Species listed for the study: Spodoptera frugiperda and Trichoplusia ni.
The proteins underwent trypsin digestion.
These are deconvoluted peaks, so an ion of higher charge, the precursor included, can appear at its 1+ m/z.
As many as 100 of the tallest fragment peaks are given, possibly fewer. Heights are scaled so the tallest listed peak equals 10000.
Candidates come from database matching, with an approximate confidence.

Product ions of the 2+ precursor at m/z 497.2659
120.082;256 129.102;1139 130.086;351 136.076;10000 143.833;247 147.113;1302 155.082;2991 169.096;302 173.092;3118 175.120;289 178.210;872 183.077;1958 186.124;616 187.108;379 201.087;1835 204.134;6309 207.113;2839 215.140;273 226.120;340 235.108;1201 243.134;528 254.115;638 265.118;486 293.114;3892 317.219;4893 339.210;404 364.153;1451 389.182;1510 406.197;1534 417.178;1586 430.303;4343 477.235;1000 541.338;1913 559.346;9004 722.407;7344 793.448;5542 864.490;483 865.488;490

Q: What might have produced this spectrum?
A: EAAYELLGK
Confidence in the match: very high

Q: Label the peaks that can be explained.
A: 136.076 imm. Y; 559.346 y5; 722.407 y6; 204.134 y2; 793.448 y7; 317.219 y3; 430.303 y4; 293.114 int. YE; 173.092 a2; 207.113 int. AY-CO; 183.077 b2-H2O; 541.338 y5-H2O; 201.087 b2; 417.178 b4-H2O; 406.197 int. YEL; 364.153 int. AYE; 147.113 y1; 235.108 int. AY; 129.102 y1-H2O; 477.235 int. AYEL; 254.115 b3-H2O; 186.124 y2-H2O; 243.134 int. EL; 865.488 y8 M+1; 265.118 int. YE-CO; 864.490 y8; 187.108 y2-NH3; 130.086 y1-NH3; 215.140 int. EL-CO

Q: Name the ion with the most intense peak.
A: m/z: 136.076 | Ion: imm. Y | Description: the immonium ion of tyrosine